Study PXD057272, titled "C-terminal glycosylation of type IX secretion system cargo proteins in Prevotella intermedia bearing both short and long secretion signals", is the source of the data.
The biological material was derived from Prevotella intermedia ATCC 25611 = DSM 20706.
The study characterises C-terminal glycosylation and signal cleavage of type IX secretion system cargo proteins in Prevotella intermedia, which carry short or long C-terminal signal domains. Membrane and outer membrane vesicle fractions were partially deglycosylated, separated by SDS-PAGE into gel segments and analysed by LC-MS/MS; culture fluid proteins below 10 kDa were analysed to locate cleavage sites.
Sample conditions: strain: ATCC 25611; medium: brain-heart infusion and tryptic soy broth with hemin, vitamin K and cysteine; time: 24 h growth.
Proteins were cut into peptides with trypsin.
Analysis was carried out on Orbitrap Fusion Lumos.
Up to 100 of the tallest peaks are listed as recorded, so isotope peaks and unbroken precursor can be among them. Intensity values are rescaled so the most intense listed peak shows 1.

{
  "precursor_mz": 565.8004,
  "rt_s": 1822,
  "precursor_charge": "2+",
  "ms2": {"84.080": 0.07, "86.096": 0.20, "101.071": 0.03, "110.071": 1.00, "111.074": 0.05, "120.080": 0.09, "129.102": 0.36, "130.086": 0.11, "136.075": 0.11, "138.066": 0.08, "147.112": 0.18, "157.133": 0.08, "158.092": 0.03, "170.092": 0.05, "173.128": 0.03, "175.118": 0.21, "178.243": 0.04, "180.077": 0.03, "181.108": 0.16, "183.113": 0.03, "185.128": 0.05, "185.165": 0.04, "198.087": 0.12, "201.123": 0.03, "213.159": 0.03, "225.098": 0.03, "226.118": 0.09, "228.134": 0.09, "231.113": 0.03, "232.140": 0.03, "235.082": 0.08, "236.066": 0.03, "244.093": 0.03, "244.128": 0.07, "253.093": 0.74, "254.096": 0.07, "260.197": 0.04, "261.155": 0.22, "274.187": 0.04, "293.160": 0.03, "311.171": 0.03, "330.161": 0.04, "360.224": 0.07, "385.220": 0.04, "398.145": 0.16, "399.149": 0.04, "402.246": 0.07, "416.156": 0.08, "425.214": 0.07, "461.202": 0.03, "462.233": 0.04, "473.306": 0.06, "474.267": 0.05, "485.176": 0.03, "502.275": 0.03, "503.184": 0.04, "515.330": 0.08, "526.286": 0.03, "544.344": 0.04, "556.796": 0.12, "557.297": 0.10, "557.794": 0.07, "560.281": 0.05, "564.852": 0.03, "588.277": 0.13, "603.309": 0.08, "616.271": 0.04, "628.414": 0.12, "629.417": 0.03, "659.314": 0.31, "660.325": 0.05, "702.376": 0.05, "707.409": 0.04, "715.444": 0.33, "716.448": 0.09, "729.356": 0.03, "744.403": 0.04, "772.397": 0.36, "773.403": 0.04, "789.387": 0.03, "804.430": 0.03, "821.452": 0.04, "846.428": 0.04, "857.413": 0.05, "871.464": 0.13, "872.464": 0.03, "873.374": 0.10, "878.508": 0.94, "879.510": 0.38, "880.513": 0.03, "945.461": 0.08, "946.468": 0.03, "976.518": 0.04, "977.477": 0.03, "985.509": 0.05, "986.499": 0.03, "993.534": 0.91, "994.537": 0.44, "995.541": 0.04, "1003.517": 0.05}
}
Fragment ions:
y1 +R 175.118
y2 +V 274.187
y3 +Q 402.246
y4 +I 515.330
y5 +L 628.414
y6 +S 715.444
y7 +Y 878.508
y8 +D 993.534
b2 +HD 253.093
b3 +Y 416.156
b4 +S 503.184
b5 +L 616.271
b6 +I 729.356
b7 +Q 857.413
y1-NH3 158.092
y3-NH3 385.220
b2-H2O 235.082
b3-H2O 398.145
b4-H2O 485.176
a2 225.098
a5 588.277
precursor-H2O(2+) 556.796
int SL-CO 173.128
int SL-H2O 183.113
int SL 201.123
int QV 228.134
imm. L/I 86.096
imm. Q 101.071
imm. H 110.071
imm. Y 136.075
imm. H+i 111.074
b2+i 254.096
b3-H2O+i 399.149
precursor-H2O(2+)+i 557.297
precursor-H2O(2+)+2i 557.794
y5+i 629.417
y6+i 716.448
y7+i 879.510
y7+2i 880.513
y8+i 994.537
y8+2i 995.541
Assignment: HDYSLIQVR
Chance of being right: 0.99
Formula: C50H79N15O15
Precursor error: -1.6 ppm
Bonds covered: 8 of 8
Observed mass: 1129.586 Da
Residues whose order the peaks leave open: none
Probably mixed in: ALDQVEGIER (2+, m/z 565.30): b2 185.128, y4 474.267, y5 603.309, y6 702.376, y8 945.461